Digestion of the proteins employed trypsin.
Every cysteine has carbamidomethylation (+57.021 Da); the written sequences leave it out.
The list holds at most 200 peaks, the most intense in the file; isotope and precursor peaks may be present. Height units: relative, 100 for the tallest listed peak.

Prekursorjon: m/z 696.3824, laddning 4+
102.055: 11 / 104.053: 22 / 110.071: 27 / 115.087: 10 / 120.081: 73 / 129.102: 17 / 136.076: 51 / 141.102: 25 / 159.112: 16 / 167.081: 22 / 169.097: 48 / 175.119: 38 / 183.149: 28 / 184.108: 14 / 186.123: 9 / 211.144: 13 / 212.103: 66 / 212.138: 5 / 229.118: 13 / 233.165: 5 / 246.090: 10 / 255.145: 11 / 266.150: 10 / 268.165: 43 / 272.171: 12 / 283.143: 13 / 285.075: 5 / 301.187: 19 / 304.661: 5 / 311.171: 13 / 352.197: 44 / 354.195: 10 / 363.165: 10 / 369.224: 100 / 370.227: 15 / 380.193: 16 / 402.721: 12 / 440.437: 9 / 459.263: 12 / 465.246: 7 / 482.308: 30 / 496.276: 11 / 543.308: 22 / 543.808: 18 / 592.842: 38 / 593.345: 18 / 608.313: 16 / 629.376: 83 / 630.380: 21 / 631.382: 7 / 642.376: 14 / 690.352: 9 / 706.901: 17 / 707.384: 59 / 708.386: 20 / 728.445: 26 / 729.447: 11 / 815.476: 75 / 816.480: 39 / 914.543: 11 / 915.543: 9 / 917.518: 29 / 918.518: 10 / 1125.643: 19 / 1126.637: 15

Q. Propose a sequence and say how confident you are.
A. NKDLHVPIPAVVEMNPNVSVFIPPR (prob. 99%)

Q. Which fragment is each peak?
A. [(102.055, "imm. E"), (104.053, "imm. M"), (110.071, "imm. H"), (120.081, "imm. F"), (141.102, "int. PA-CO"), (169.097, "int. PA"), (175.119, "y1"), (183.149, "int. PI-CO"), (184.108, "int. NP-CO"), (211.144, "int. PI"), (212.103, "int. NP"), (229.118, "int. DL"), (246.090, "int. MN"), (255.145, "y2-NH3"), (268.165, "int. PAV"), (272.171, "y2"), (304.661, "b5++"), (311.171, "int. PNV"), (352.197, "y3-NH3"), (354.195, "b6++"), (369.224, "y3"), (370.227, "y3 isotope"), (402.721, "b7++"), (459.263, "b8++"), (465.246, "int. DLHV"), (482.308, "y4"), (496.276, "int. PAVVE"), (543.308, "b10++"), (543.808, "b10++ isotope"), (592.842, "b11++"), (593.345, "b11++ isotope"), (608.313, "b5"), (629.376, "y5"), (630.380, "y5 isotope"), (631.382, "y5 2nd isotope"), (642.376, "b12++"), (690.352, "b6-NH3"), (706.901, "b13++"), (707.384, "b6"), (708.386, "b6 isotope"), (728.445, "y6"), (729.447, "y6 isotope"), (815.476, "y7"), (816.480, "y7 isotope"), (914.543, "y8"), (915.543, "y8 isotope"), (917.518, "b8"), (918.518, "b8 isotope"), (1125.643, "y10")]